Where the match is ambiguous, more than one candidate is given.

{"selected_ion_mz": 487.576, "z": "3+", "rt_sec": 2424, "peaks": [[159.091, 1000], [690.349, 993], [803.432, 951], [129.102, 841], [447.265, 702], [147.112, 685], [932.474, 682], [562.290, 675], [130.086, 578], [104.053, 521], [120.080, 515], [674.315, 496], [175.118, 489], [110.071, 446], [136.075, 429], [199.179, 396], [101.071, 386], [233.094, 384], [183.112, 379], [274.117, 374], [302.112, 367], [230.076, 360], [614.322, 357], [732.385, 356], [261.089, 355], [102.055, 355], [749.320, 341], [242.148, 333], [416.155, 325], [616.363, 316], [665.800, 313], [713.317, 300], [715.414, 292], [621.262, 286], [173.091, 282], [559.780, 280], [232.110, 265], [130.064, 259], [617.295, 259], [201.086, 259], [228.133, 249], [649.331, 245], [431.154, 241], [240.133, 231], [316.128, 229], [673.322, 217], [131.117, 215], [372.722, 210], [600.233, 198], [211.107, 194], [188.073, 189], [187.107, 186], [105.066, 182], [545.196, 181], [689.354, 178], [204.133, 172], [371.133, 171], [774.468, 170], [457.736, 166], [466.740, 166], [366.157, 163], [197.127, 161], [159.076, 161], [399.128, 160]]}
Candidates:
1. INDWELQDSRGK | 99%
Modifications: none | Elemental formula: C62H97N19O22 | Calculated mass: 1459.7056 Da | Intensity explained: 49% | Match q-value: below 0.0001 | Protein match: Envoplakin-like (LOC115575925, A0A671U1Y1) | Observed mass: 1459.706 Da | Residues the ladder does not order: S9-R10
Peaks accounted for: imm Q at 101.071 | imm E at 102.055 | y1-H2O at 129.102 | y1-NH3 at 130.086 | y1 at 147.112 | imm W at 159.091 | y2-NH3 at 187.107 | y2 at 204.133 | b2-NH3 at 211.107 | b2 at 228.133 | internal NDW at 416.155 | internal DWE at 431.154 | y4 at 447.265 | y8-H2O++ at 457.736 | y8++ at 466.740 | internal NDWE at 545.196 | y9++ at 559.780 | y5 at 562.290 | y10++ at 617.295 | y11-NH3++ at 665.800 | y6-NH3 at 673.322 | y11++ at 674.315 | y6 at 690.349 | y7 at 803.432 | y8 at 932.474

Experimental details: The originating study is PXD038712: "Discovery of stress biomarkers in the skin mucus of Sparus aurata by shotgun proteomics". Organism(s): Sparus aurata. Sample conditions: material: skin mucus; treatment: hypoxia. Proteolysis was carried out with trypsin. MS used: Q Exactive.